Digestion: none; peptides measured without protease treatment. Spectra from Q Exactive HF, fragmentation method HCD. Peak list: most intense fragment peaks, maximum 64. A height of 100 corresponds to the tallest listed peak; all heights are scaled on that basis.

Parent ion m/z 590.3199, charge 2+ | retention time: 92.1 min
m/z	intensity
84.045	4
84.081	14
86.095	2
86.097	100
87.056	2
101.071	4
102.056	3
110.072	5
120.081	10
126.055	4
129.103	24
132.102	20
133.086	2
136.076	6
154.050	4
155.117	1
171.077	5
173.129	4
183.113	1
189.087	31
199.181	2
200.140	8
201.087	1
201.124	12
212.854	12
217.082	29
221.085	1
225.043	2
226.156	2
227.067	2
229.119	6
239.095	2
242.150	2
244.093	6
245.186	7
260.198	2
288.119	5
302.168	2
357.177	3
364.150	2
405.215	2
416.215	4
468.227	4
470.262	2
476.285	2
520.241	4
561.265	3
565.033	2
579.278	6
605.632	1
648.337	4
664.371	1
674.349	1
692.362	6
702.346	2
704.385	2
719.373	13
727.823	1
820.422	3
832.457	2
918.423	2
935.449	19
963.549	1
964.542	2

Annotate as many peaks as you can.
132.102: y1; 245.186: y2; 963.549: y8; 217.082: b2; 288.119: b3; 416.215: b4; 579.278: b5; 692.362: b6; 820.422: b7; 935.449: b8; 468.227: b8^2; 470.262: y4-H2O; 561.265: b5-H2O; 674.349: b6-H2O; 918.423: b8-NH3; 189.087: a2; 664.371: a6; 200.140: int(AK); 201.087: int(EA); 201.124: int(DL-CO); 229.119: int(DL); 242.150: int(LQ); 244.093: int(QD); 357.177: int(LQD); 405.215: int(YLQ); 476.285: int(AKYL); 520.241: int(YLQD); 84.045: imm. E-H2O; 84.081: imm. K-NH3; 86.097: imm. L/I; 101.071: imm. Q; 102.056: imm. E; 136.076: imm. Y

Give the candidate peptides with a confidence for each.
SEAKYLQDLL
Confidence in the match: high

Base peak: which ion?
The peak at m/z 86.097 is assigned to imm. L/I, which represents the immonium ion of leucine or isoleucine.

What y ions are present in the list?
y1, y2 and y8.

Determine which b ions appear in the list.
b2, b3, b4, b5, b6, b7 and b8.

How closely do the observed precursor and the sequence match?
The expected m/z is 590.3164, making the error +5.9 ppm.